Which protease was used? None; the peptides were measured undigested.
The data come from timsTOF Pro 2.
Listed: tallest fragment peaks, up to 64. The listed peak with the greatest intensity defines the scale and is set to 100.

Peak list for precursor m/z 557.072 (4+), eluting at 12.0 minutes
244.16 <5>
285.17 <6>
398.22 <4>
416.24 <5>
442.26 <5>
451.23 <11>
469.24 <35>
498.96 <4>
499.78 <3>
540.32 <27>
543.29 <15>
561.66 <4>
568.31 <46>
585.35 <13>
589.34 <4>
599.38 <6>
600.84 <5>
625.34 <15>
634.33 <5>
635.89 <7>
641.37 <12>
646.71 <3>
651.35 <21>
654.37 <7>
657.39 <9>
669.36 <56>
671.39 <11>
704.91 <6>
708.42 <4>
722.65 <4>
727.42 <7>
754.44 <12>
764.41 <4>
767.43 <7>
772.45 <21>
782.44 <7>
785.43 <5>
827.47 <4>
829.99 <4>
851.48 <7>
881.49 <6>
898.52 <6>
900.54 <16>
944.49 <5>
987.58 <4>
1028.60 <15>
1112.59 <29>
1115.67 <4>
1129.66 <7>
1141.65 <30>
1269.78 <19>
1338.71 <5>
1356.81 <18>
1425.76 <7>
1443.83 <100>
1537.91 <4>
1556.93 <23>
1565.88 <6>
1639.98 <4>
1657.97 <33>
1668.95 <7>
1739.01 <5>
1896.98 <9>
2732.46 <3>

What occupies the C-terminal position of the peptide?
The residue is lysine (K).

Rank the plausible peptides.
RQPSVTISSKIQKTKVEAPK
Confidence: 99%

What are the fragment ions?
mz,ion
244.16,y2
671.39,y6
772.45,y7
900.54,y8
1028.60,y9
1269.78,y11
1356.81,y12
1443.83,y13
1556.93,y14
1657.97,y15
285.17,b2
469.24,b4
568.31,b5
669.36,b6
782.44,b7
727.42,b13++
561.66,b15+++
654.37,y6-NH3
754.44,y7-H2O
442.26,y8-NH3++
1639.98,y15-H2O
1739.01,y16-H2O
451.23,b4-H2O
651.35,b6-H2O
851.48,b8-H2O
540.32,a5
641.37,a6
416.24,internal ISSK